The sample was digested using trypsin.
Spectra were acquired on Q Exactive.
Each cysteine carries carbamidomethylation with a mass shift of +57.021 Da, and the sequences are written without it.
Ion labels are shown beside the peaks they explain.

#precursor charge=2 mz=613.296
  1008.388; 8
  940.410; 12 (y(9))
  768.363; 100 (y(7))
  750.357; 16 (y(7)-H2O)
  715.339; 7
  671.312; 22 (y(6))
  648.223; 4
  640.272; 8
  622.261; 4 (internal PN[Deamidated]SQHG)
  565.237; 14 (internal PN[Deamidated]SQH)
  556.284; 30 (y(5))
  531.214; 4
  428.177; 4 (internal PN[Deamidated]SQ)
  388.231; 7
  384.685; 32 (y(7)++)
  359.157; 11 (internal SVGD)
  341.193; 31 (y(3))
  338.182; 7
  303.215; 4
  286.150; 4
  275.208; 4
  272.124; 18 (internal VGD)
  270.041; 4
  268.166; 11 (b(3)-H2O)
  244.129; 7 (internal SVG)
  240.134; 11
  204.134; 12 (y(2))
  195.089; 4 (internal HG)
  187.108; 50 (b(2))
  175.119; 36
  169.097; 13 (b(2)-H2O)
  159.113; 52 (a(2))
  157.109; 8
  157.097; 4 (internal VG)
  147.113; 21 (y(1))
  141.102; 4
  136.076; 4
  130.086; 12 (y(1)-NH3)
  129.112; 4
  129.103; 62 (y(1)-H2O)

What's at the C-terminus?
K, that is, lysine.

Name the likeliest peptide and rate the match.
- VSVGDPN[Deamidated]SQHGK (near certain)

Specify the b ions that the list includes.
b2.